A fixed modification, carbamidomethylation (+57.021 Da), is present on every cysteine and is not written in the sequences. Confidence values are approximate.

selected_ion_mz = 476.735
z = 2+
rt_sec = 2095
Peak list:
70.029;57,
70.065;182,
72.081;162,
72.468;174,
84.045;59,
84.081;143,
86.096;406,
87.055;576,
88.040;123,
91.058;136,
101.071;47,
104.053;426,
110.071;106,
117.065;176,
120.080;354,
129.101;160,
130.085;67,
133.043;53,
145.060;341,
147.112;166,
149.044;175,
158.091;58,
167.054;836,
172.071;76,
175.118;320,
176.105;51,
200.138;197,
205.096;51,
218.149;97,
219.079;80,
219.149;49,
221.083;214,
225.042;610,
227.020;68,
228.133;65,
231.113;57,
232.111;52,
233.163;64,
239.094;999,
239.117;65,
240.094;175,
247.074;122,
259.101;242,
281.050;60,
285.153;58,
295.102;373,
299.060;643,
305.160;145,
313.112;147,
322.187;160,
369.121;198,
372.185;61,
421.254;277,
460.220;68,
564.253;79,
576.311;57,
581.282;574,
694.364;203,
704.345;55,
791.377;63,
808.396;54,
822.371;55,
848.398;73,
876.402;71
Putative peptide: SGNLCVFR 99%
Modifications: only the fixed ones
Protein's organism: Nitrospira moscoviensis
Order taken from the database: S1-G2
Annotation: {"immonium N": 87.06, "y_4": 581.28, "immonium L/I": 86.10, "immonium F": 120.08, "b_2": 145.06, "y_1": 175.12, "y_3": 421.25, "b_3": 259.10, "y_5": 694.36, "a_2": 117.07, "immonium V": 72.08, "y_2": 322.19, "y_2-NH3": 305.16, "y_4-NH3": 564.25, "y_7-NH3": 848.40, "y_6-NH3": 791.38, "b_4": 372.19, "y_1-NH3": 158.09, "int GNL": 285.15, "immonium C(cam)": 133.04}

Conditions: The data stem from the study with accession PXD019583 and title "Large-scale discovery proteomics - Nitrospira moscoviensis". The sample analysed here came from Nitrospira moscoviensis. Proteins were cut into peptides with trypsin. The mass spectrometer used for acquisition was Q Exactive.